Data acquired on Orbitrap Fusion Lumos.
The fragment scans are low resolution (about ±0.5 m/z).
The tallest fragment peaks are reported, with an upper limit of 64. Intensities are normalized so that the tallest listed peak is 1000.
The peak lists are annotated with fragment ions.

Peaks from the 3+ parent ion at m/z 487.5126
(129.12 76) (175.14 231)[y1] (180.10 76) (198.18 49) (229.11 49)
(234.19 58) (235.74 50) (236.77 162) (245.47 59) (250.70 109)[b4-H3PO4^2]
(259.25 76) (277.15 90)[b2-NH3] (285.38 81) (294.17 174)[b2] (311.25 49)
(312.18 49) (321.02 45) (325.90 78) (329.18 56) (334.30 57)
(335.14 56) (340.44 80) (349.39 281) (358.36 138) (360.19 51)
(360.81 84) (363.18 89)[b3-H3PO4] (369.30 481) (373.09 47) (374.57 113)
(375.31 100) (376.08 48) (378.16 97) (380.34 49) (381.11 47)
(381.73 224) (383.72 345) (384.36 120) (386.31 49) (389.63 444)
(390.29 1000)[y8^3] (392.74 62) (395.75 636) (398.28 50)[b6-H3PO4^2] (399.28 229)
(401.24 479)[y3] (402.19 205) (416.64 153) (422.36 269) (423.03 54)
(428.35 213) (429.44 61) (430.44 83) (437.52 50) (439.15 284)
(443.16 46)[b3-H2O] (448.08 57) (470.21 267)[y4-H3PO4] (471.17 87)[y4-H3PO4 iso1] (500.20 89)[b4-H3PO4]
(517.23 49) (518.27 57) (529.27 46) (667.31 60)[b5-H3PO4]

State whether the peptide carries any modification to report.
Yes, it has phosphorylation on S3, phosphorylation on S5 and phosphorylation on S7.

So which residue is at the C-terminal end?
R, arginine.

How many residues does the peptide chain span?
Its length is 10 residues.

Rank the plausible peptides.
HRS(+79.97)HS(+79.97)KS(+79.97)PER
Confidence in the match: high

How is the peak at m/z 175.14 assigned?
Ion: y1. m/z: 175.14. Corresponds to the last residue (R), charge 1+.

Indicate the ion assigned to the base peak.
The signal at m/z 390.29 corresponds to y8^3, namely the last 8 residues (SHSKSPER), charge 3+.

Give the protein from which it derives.
Pre-mRNA-splicing factor 38A (Prpf38a, Q4FK66), residues 290 to 299.